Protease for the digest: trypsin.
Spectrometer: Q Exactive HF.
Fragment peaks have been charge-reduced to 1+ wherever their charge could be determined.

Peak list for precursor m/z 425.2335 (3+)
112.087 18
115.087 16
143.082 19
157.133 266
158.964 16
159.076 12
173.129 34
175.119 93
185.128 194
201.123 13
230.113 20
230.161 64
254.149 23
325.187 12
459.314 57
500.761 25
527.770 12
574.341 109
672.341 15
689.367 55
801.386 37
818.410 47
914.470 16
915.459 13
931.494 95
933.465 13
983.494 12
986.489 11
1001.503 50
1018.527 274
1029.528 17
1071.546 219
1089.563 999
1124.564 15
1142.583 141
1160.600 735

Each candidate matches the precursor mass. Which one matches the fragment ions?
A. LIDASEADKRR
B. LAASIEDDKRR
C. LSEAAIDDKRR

LAASIEDDKRR, labeled B. A count of matched b and y ions gives 5 for A, 11 for B and 7 for C.

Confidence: 99%
Fragment annotation: y1 = 175.119 | y3 = 459.314 | y3++ = 230.161 | y4 = 574.341 | y5 = 689.367 | y6 = 818.410 | y7 = 931.494 | y8 = 1018.527 | y9 = 1089.563 | y10 = 1160.600 | b2 = 185.128 | y5-NH3 = 672.341 | y6-NH3 = 801.386 | y7-NH3 = 914.470 | y8-NH3 = 1001.503 | y8-H2O++ = 500.761 | y9-H2O = 1071.546 | y10-H2O = 1142.583 | b4-H2O = 325.187 | a2 = 157.133 | internal AA-CO = 115.087 | internal AA = 143.082 | internal AS = 159.076 | internal SI-CO = 173.129 | internal SI = 201.123 | internal AAS = 230.113 | imm(R-NH3) = 112.087